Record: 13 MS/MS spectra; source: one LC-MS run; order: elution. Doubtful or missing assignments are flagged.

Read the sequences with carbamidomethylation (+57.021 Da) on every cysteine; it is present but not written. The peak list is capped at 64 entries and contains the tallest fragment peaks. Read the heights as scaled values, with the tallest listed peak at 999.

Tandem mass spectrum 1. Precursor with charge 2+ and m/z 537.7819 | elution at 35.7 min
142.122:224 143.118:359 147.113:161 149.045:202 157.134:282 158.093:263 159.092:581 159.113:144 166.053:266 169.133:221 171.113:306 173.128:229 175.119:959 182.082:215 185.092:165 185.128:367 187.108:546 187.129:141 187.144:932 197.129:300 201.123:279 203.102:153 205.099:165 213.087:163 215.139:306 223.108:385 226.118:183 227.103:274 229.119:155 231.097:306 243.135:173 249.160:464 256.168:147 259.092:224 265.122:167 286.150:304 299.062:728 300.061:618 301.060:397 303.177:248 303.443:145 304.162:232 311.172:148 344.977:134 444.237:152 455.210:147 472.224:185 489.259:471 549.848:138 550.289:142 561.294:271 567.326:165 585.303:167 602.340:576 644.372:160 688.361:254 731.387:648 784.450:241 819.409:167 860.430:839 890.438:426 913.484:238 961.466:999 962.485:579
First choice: ITEELWQR 0.99
PTMs: none
Theoretical neutral mass: 1073.5506 Da
Observed mass: 1073.549 Da
Peptide ends: one end was not made by the enzyme
Interpreted peaks:
y1-NH3: 158.093
imm(W): 159.092
y1: 175.119
a2: 187.144
b2-H2O: 197.129
b2: 215.139
y2-NH3: 286.150
y2: 303.177
b4-H2O: 455.210
y3-NH3: 472.224
y3: 489.259
y4: 602.340
y5: 731.387
y6: 860.430
y7: 961.466

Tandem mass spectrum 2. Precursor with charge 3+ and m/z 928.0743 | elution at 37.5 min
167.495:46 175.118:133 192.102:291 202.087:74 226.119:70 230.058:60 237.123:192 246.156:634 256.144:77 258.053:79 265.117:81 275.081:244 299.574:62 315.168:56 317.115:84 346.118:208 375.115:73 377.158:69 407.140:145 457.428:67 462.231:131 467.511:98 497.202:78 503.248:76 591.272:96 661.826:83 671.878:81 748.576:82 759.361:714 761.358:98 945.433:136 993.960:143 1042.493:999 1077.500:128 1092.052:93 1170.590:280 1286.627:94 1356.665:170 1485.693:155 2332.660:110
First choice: YTCNAADGSDLQEADKPWPAETDAR picked at isotope +1 0.85
PTMs: only the fixed ones
Theoretical neutral mass: 2780.1984 Da
Observed mass: 2781.201 Da (M+1 peak)
Interpreted peaks:
y1: 175.118
a2: 237.123
y2: 246.156
b2: 265.117
int(CN): 275.081
int(ADK): 315.168
int(CNA): 346.118
int(DGSD): 375.115
b3-H2O: 407.140
y4: 462.231
y5: 591.272
y7: 759.361
y8: 945.433
y9: 1042.493
y20-H2O²⁺: 1077.500
y10: 1170.590
y12: 1356.665
y13: 1485.693

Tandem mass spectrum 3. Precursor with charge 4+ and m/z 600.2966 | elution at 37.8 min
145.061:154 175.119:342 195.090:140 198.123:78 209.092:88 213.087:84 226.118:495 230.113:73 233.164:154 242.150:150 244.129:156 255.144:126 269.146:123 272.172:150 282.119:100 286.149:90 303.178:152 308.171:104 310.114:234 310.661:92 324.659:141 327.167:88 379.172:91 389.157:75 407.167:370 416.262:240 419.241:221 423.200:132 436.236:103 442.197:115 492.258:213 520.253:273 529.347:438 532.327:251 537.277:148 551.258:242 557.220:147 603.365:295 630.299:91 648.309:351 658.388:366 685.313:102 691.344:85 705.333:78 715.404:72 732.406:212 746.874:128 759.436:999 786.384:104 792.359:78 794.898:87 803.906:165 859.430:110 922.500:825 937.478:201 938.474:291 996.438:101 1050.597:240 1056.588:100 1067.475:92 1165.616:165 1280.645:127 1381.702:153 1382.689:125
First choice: SGPN[+0.9840]GHLQPQTDDKYTELLQR 0.85
PTMs: deamidation on N4
Theoretical neutral mass: 2397.1561 Da
Observed mass: 2397.157 Da
Interpreted peaks:
b2: 145.061
y1: 175.119
int(GH): 195.090
int(QP-CO): 198.123
int(PN[+0.9840]): 213.087
int(QP): 226.118
int(QT): 230.113
int(LQ): 242.150
int(DK): 244.129
y2-NH3: 286.149
y2: 303.178
int(GHL): 308.171
int(N[+0.9840]GH): 310.114
int(PQT): 327.167
int(PN[+0.9840]GH): 407.167
y3: 416.262
int(N[+0.9840]GHL): 423.200
int(PQTD): 442.197
int(PN[+0.9840]GHL): 520.253
y4: 529.347
b11-NH3²⁺: 551.258
int(PQTDD): 557.220
int(PN[+0.9840]GHLQ): 648.309
y5: 658.388
int(PQTDDK): 685.313
y11²⁺: 691.344
y12-NH3²⁺: 746.874
y6: 759.436
b8: 792.359
y13-H2O²⁺: 794.898
y13²⁺: 803.906
y14-NH3²⁺: 859.430
y7: 922.500
y8: 1050.597
y9: 1165.616
y10: 1280.645
y11: 1381.702

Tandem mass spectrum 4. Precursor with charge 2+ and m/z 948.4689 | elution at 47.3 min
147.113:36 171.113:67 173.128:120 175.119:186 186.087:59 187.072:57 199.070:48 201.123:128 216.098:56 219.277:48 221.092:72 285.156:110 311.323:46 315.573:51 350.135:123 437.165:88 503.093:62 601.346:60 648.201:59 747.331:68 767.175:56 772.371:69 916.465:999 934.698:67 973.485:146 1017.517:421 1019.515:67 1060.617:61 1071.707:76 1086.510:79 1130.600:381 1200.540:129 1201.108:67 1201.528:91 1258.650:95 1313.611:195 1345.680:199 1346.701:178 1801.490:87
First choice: SLYGESQLTPSMQGVAAR picked at isotope +1 0.90
PTMs: none
Theoretical neutral mass: 1893.9255 Da
Observed mass: 1894.923 Da (M+1 peak)
Interpreted peaks:
int(VA): 171.113
a2: 173.128
y1: 175.119
int(QG): 186.087
int(GE): 187.072
b2: 201.123
int(SQ): 216.098
int(YG): 221.092
int(QGV): 285.156
int(YGE): 350.135
int(YGES): 437.165
y6: 601.346
b7-H2O: 747.331
y9: 916.465
y10: 1017.517
y11: 1130.600
y12: 1258.650
y13: 1345.680

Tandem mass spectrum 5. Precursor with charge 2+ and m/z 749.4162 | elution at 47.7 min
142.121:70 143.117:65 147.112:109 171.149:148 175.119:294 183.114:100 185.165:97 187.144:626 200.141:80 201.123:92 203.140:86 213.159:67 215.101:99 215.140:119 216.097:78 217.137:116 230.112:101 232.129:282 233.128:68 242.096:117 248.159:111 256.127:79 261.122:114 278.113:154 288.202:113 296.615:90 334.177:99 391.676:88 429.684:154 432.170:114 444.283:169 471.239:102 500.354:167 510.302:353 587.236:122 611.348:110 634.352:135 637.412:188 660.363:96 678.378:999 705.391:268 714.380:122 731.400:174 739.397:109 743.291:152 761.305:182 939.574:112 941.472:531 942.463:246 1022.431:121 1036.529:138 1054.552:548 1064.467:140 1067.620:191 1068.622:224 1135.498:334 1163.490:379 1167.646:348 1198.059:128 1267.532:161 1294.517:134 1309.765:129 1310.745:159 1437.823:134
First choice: KGGPGITQSDLLVVN 0.99
PTMs: none
Theoretical neutral mass: 1496.8199 Da
Observed mass: 1496.818 Da
Peptide ends: one end was not made by the enzyme
Interpreted peaks:
y2-NH3: 215.101
y2: 232.129
int(TQSD): 432.170
y4: 444.283
b10²⁺: 471.239
b6: 510.302
b7: 611.348
b8: 739.397
b10: 941.472
b11-H2O: 1036.529
b11: 1054.552
b12: 1167.646

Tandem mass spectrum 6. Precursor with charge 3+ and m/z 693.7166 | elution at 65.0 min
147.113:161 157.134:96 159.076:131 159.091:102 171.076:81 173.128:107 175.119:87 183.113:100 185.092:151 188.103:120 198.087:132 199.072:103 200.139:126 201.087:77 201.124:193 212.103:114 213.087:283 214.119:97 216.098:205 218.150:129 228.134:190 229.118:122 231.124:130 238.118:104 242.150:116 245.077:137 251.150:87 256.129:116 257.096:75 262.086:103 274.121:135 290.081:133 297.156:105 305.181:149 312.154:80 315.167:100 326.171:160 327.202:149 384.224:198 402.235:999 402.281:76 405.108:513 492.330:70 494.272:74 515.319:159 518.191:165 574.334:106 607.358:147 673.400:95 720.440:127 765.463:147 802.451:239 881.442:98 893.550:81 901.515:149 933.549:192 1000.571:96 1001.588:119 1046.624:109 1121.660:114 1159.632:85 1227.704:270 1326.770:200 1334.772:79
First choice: ICEDILNVLDKHLIPSAK picked at isotope +1 0.99
PTMs: only the fixed ones
Theoretical neutral mass: 2077.1242 Da
Observed mass: 2078.128 Da (M+1 peak)
Interpreted peaks:
y1: 147.113
y2-H2O: 200.139
y2-NH3: 201.124
y2: 218.150
int(PSA-H2O): 238.118
int(PSA): 256.129
b2: 274.121
y3: 305.181
int(LNV): 327.202
y4-H2O: 384.224
y4: 402.235
int(CED): 405.108
int(KHLI): 492.330
int(LDKH): 494.272
y5: 515.319
b4: 518.191
y7: 765.463
y8: 893.550
y10: 1121.660
y12: 1334.772

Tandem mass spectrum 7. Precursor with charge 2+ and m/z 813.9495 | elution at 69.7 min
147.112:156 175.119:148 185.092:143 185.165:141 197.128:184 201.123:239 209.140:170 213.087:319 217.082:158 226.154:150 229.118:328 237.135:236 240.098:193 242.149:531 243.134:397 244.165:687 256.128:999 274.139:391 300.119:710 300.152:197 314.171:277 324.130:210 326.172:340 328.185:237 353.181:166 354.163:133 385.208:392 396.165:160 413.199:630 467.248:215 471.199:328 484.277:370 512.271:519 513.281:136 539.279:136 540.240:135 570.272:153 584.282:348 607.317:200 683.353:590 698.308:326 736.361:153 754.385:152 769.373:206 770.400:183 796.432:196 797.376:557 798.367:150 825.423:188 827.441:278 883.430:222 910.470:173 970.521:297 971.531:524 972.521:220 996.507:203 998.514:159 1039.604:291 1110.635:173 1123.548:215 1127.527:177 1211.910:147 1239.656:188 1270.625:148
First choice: SSVLEAIVGHEFLPK picked at isotope +1 0.99
PTMs: none
Theoretical neutral mass: 1624.8825 Da
Observed mass: 1625.884 Da (M+1 peak)
Interpreted peaks:
y1: 147.112
y2-H2O: 226.154
y2: 244.165
b3-H2O: 256.128
b3: 274.139
y7: 827.441
y9: 1039.604
y10: 1110.635
y11: 1239.656

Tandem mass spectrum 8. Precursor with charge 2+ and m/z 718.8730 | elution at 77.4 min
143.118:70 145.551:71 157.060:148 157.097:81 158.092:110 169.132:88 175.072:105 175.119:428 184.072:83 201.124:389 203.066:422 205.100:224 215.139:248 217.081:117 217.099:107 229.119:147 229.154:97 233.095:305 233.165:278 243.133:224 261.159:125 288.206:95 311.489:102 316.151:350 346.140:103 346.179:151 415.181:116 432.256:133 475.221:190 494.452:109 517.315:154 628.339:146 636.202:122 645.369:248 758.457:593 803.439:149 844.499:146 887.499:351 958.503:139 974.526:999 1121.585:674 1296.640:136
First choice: SDIFSELQQTLR 0.99
PTMs: none
Theoretical neutral mass: 1435.7307 Da
Observed mass: 1435.731 Da
Peptide ends: one end was not made by the enzyme
Interpreted peaks:
y1-NH3: 158.092
a2: 175.072
y1: 175.119
int(DI-CO): 201.124
b2: 203.066
int(TL): 215.139
int(SE): 217.081
int(DI): 229.119
int(IF-CO): 233.165
int(EL): 243.133
int(IF): 261.159
y2: 288.206
b3: 316.151
y4: 517.315
y5-NH3: 628.339
y5: 645.369
y6: 758.457
y7: 887.499
y8: 974.526
y9: 1121.585

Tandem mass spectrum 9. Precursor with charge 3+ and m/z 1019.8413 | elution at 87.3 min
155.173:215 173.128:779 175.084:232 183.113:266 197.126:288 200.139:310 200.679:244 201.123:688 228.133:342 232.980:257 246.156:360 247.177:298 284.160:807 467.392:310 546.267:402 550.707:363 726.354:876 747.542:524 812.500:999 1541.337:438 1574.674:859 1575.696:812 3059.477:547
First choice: TVTVTGPLGSLNLEVPDYMNIDHDVEAR picked at isotope +2 0.60
Observed mass: 3056.502 Da (M+2 peak)
Interpreted peaks:
a2: 173.128
b2-H2O: 183.113
int(LN-CO): 200.139
b2: 201.123
int(LN): 228.133
y2: 246.156
b3-H2O: 284.160
y6: 726.354
y13: 1574.674

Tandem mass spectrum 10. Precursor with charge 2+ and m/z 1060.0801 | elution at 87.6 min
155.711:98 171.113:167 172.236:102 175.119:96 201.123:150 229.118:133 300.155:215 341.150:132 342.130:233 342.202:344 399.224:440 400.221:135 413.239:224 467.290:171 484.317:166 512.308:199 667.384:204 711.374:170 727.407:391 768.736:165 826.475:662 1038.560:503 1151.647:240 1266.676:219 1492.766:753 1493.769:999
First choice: AVLDLLPEDLPDVPGGEIVR picked at isotope +2 0.99
PTMs: none
Theoretical neutral mass: 2116.1416 Da
Observed mass: 2118.146 Da (M+2 peak)
Interpreted peaks:
b2: 171.113
y1: 175.119
int(LD-CO): 201.123
int(LD): 229.118
int(GEI): 300.155
int(PED): 342.130
int(LDL): 342.202
b4: 399.224
a5: 484.317
b5: 512.308
y7: 727.407
y8: 826.475
y10: 1038.560
y11: 1151.647
y12: 1266.676
y14: 1492.766
y14 13C: 1493.769

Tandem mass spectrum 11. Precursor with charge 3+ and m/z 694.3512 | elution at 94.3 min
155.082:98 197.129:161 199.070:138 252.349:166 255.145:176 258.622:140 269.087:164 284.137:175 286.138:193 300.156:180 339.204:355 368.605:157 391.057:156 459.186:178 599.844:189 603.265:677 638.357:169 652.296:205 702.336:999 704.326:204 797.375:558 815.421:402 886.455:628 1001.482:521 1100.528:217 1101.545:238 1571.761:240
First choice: TDQNPIQIAVDAIVNCGPR 0.90
PTMs: only the fixed ones
Theoretical neutral mass: 2080.0371 Da
Observed mass: 2080.032 Da
Peptide ends: one end was not made by the enzyme
Interpreted peaks:
int(GP): 155.082
b2-H2O: 199.070
y2-NH3: 255.145
int(AVD): 286.138
int(DAI): 300.156
int(PIQ): 339.204
b4: 459.186
y5: 603.265
b6-NH3: 652.296
y6: 702.336
b7: 797.375
y7: 815.421
y8: 886.455
y9: 1001.482

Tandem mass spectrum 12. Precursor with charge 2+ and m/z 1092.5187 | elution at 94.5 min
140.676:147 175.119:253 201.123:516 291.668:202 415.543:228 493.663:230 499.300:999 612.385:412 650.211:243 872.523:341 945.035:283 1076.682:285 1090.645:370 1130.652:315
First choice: EVAFEDGDDDAFLFLPNLR picked at isotope +1 0.90
PTMs: none
Theoretical neutral mass: 2182.0219 Da
Observed mass: 2183.023 Da (M+1 peak)
Interpreted peaks:
y1: 175.119
a2: 201.123
y4: 499.300
y5: 612.385
y9: 1090.645

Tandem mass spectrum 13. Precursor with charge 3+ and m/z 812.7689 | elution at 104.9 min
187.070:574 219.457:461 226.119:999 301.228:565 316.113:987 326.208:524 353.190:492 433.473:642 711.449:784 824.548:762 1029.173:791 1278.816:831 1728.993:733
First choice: DAELASDDVEINPQLLVNLLPR picked at isotope +2 0.60
Observed mass: 2435.285 Da (M+2 peak)
Interpreted peaks:
b2: 187.070
b3: 316.113
y6: 711.449
y7: 824.548

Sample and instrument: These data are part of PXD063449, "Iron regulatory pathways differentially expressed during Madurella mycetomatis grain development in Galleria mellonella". Sample from Madurella mycetomatis. Mycelia grown 7 days in iron-deplete medium, ground in liquid nitrogen, SDS lysis, FASP tryptic digest; 250 ng peptides on Dionex RSLCnano with Q Exactive, 2 h 13 min gradient, Top15 DDA; Proteome Discoverer search. The sample: strain: MM55; material: mycelia; treatment: iron limitation; time: 7 days; medium: iron-deplete yeast nitrogen base with glucose and glutamine, pH 6.5; extract: SDS lysate, FASP tryptic digest. Protease: trypsin. Spectra were acquired by HCD fragmentation; the instrument was Q Exactive.